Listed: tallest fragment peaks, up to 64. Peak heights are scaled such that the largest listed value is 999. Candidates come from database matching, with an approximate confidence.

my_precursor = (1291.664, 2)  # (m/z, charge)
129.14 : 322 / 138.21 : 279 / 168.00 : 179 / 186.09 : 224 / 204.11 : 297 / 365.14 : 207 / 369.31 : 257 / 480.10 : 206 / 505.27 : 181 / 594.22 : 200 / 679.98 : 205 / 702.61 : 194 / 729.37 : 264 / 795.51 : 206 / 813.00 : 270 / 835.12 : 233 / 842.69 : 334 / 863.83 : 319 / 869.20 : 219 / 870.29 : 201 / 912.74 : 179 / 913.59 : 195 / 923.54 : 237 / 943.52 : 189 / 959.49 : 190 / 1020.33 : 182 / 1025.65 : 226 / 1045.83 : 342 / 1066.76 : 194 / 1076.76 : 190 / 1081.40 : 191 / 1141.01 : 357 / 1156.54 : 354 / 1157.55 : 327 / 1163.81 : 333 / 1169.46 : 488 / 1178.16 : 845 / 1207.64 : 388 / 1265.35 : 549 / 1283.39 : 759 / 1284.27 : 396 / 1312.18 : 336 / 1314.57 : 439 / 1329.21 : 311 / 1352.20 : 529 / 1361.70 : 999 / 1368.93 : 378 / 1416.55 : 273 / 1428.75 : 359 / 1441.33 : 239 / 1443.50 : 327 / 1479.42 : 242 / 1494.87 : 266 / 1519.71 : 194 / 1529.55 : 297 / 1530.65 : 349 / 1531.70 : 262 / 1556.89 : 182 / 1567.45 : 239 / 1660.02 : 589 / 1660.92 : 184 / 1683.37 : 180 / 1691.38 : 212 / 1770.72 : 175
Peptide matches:
1) VQHDLSSGVFNNQENAIIQEIVK (0.99)
Elemental formula: C112H180N32O38; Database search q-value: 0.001; Observed mass: 2581.313 Da; Residues whose order the peaks leave open: V1-Q2, L5-V9, F10-Q13, E14-N15, I18-K23
Fragment assignments:
- y1-H2O, 129.14
- b3, 365.14
- b4, 480.10
- y6, 729.37
- y7, 842.69
- y8, 913.59
- b9, 923.54
- y10, 1156.54
- y10 M+1, 1157.55
- y21++, 1178.16
- y13-H2O, 1494.87
- y14, 1660.02
- y14 M+1, 1660.92

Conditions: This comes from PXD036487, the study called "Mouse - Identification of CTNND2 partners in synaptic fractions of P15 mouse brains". The specimen is from Mus musculus. Experimental condition: strain: Swiss; material: brain synaptic membrane fraction; time: postnatal day 15. Peptides were generated by digestion with trypsin. Fragment spectra were generated by HCD and measured on Orbitrap Fusion. Fragments were measured at unit resolution, so match them within 0.5 m/z.